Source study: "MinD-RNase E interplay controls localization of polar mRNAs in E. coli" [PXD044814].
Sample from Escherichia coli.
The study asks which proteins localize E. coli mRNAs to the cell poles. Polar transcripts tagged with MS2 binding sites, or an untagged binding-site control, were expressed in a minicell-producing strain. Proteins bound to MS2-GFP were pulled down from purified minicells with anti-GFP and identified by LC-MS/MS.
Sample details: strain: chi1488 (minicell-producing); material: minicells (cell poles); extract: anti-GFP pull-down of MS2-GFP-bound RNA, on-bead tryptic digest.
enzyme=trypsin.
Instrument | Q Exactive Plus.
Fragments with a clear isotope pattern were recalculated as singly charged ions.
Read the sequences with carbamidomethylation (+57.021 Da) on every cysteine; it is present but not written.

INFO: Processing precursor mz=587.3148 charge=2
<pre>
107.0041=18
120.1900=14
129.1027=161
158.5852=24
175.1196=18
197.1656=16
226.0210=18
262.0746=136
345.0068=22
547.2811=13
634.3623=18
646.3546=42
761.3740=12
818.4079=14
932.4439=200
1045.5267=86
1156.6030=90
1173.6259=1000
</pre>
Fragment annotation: y1 +R 175.12, y5 547.28, y6 +V 646.35, y7 +D 761.37, y8 +G 818.41, y9 +N 932.44, y10 +L 1045.53, precursor 1173.63
Best candidate: KLNGDVAATER
Match probability: 99%
Calculated monoisotopic mass: 1172.6149 Da | Precursor error: +0.1 ppm | Matched intensity: 73% | Cleavages seen: 7 of 10 | Protein: Malate:quinone oxidoreductase (mqo, Q8XE45) | Protein positions: 497-507 | Species: Escherichia coli | Stretches of unproven order: A7-E10